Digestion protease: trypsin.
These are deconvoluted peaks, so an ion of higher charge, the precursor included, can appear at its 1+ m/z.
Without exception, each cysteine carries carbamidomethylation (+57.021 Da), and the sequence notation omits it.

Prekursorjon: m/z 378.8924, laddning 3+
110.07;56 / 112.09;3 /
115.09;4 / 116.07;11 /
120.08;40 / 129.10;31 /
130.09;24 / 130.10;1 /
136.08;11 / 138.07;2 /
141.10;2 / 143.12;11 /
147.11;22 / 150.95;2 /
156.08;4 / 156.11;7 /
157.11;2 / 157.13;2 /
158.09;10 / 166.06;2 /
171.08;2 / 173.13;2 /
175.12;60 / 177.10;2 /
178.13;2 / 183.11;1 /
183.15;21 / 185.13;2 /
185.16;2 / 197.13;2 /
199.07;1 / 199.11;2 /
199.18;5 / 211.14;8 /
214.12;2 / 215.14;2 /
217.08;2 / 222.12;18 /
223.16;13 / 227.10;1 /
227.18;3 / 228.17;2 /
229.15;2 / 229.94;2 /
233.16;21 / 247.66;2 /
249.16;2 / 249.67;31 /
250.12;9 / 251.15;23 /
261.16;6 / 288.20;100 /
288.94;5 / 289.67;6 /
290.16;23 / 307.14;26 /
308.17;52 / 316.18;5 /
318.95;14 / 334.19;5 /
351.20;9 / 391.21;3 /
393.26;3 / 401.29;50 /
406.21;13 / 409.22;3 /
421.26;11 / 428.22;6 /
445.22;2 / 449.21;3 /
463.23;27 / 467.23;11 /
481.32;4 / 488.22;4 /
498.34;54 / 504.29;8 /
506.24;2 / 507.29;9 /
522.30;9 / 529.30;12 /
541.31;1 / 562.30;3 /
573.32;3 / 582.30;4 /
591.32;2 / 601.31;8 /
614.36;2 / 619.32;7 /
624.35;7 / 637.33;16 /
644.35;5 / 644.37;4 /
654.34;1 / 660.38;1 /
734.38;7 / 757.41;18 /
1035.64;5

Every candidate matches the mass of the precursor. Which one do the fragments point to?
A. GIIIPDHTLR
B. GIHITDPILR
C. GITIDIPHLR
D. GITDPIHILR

GIHITDPILR, candidate B. Matched b and y ion counts: 2 for A, 10 for B, 2 for C and 4 for D.

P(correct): 0.99
Annotation: y2 288.20 | y1 175.12 | H immonium 110.07 | y4 498.34 | b3 308.17 | y3 401.29 | y4(2+) 249.67 | internal IH 251.15 | b3-H2O 290.16 | internal PI-CO 183.15 | b6 637.33 | internal IH-CO 223.16 | internal HITD 467.23 | b4 421.26 | a2 143.12 | y1-NH3 158.09 | b5 522.30 | internal PI 211.14 | b5-H2O 504.29 | b6-H2O 619.32 | b7 734.38 | internal IL-CO 199.18 | y4-NH3 481.32 | internal IL 227.18 | a4 393.26 | R-NH3 immonium 112.09 | internal IT 215.14 | y1-H2O 157.11 | internal IT-H2O 197.13 | internal TD 217.08 | internal TD-H2O 199.07